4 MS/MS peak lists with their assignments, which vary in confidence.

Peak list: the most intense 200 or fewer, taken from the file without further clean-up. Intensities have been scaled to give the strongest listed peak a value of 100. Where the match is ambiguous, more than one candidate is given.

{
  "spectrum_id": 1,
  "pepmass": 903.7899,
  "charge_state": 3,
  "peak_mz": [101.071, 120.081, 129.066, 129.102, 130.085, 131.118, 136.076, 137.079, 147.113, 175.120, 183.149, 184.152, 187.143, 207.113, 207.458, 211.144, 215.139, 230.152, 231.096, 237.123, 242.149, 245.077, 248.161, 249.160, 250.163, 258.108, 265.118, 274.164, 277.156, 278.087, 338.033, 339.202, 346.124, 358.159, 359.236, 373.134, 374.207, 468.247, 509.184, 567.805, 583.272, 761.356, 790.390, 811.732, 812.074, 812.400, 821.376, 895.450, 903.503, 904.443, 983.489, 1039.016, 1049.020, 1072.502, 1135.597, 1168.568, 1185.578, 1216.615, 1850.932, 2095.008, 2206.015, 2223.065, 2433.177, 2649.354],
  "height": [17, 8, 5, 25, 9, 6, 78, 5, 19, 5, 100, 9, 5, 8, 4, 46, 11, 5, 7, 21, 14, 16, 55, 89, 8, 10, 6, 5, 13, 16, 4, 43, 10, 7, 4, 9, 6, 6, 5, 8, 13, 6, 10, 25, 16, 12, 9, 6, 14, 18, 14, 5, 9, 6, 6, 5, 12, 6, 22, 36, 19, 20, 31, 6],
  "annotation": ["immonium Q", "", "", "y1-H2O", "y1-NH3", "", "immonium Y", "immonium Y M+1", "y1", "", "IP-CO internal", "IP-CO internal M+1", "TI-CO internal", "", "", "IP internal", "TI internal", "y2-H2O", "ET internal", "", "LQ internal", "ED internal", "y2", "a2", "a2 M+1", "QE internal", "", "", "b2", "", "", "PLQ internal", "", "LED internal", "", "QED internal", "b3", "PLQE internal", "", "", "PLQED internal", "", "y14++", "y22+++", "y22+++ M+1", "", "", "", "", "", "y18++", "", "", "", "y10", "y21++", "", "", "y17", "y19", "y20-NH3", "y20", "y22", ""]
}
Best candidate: YIPLQEDGTISLEDVRETVTSN[Deamidated]TK
Conf.: 0.90
PTMs: deamidation on N22
Error: +3.2 ppm
Bond coverage: 10 of 23
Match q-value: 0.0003
Stretches of unproven order: Y1-I2, G8-I10, S11-D14, V15-N22

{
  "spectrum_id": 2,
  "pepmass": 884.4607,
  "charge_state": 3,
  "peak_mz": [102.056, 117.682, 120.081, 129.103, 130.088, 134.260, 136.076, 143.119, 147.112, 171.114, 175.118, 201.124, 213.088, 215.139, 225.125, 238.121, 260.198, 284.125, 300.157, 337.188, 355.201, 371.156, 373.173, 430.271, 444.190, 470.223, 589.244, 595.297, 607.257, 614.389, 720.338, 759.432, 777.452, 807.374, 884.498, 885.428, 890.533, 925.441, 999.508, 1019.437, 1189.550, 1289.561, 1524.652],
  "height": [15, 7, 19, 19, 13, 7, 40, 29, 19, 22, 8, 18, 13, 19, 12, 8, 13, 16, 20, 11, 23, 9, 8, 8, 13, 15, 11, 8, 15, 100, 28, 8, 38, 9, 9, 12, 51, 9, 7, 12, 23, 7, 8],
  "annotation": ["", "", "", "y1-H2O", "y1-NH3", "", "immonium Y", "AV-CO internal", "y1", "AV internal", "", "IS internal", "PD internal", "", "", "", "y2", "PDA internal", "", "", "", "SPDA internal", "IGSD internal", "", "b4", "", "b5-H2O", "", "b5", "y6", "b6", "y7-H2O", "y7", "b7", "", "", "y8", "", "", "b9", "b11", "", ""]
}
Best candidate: PMNTYISPDAVIGSDTVIYPGTVIK
Conf.: 0.90
PTMs: none
Error: +1.5 ppm
Bond coverage: 11 of 24
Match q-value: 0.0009
Stretches of unproven order: P1-T4, P8-D9, A10-V11, I12-V17, P20-V23

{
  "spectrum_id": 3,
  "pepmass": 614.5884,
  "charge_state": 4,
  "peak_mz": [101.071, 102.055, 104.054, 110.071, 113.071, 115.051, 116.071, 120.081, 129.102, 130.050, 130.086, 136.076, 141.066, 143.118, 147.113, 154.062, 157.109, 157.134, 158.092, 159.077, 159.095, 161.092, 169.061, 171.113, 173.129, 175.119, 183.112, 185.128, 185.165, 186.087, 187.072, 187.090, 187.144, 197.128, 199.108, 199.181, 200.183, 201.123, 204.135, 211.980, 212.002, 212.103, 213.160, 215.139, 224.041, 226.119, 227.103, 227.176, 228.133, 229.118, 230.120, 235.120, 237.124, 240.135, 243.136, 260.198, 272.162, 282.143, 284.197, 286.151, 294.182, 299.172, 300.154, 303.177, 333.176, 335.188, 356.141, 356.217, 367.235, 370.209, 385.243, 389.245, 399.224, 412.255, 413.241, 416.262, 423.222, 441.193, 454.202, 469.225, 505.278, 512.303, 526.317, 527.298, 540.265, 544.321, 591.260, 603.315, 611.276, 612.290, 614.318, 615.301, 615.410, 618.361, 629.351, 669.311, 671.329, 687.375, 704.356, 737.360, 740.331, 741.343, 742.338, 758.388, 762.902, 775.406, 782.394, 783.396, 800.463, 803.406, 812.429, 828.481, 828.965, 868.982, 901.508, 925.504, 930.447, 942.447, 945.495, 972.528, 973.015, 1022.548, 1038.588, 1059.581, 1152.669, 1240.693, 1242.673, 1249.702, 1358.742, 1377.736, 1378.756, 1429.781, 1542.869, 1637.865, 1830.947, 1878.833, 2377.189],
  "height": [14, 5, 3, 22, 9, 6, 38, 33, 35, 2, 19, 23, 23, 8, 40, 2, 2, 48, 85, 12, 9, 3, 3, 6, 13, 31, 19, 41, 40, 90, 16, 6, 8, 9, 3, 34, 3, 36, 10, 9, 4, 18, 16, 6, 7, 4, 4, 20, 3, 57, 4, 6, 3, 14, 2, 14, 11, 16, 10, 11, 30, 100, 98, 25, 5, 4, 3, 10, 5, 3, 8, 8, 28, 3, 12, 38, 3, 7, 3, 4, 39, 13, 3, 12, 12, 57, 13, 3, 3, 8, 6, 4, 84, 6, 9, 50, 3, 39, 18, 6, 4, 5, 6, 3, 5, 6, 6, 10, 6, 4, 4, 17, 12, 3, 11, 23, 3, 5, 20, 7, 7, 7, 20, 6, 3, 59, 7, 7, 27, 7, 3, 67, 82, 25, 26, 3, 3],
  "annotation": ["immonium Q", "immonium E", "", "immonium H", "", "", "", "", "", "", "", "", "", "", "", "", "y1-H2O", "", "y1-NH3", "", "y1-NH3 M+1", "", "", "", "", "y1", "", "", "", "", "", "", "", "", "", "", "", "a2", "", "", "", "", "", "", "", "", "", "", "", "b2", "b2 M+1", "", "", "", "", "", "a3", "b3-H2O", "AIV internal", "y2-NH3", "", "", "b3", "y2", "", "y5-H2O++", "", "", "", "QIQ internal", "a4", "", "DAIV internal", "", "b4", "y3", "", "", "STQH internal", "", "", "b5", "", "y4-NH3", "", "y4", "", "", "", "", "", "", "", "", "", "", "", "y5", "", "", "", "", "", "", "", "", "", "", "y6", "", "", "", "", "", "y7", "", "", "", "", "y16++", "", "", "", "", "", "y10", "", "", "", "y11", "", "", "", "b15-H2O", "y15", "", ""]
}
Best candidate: IDAIVISTQHHPEITLE[Methyl]QIQR
Conf.: 0.90
PTMs: methylation on E17
Error: +0.6 ppm
Bond coverage: 14 of 20
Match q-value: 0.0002
Stretches of unproven order: I1-D2, S7-H10, P12-I14

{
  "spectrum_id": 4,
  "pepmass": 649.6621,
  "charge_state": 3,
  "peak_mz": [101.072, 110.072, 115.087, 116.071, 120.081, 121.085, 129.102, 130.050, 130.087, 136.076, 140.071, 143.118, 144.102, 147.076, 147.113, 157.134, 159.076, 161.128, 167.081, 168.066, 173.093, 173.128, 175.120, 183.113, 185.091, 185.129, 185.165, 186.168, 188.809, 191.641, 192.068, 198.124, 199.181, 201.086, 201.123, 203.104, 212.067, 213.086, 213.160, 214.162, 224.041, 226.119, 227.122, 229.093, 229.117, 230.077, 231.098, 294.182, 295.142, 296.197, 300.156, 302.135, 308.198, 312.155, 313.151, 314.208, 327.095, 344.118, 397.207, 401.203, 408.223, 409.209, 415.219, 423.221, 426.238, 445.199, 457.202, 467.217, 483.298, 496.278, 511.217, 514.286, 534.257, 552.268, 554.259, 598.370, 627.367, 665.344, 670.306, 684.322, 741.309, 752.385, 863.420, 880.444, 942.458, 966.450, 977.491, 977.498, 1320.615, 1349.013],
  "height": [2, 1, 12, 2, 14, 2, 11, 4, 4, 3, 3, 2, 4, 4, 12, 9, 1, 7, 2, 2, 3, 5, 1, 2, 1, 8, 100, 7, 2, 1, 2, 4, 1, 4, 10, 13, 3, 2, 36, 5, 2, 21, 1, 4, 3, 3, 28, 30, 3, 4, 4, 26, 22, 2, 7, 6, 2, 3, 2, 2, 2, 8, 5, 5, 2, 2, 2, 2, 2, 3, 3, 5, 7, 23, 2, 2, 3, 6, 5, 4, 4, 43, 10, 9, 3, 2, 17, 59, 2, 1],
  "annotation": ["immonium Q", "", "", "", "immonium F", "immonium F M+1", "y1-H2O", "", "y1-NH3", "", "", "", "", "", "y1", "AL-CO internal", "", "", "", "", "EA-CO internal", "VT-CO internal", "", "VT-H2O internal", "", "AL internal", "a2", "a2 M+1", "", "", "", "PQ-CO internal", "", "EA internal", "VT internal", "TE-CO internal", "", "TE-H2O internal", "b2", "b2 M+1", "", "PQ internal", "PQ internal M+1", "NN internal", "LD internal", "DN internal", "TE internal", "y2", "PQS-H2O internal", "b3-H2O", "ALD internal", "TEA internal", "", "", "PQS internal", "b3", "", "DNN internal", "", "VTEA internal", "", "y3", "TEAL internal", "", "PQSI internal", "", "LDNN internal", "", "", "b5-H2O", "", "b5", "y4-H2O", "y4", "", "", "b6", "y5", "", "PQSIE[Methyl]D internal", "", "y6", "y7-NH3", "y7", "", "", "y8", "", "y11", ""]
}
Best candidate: LVTEALDNNPQSIE[Methyl]DFK
Conf.: 0.70
Other possibilities: LVTEALDNNPQSIED[Methyl]FK, probability 0.20

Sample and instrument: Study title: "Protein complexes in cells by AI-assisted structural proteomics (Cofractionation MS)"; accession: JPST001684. The sample comes from Bacillus subtilis subsp. subtilis str. 168. The proteins underwent trypsin digestion. Measured on Q Exactive.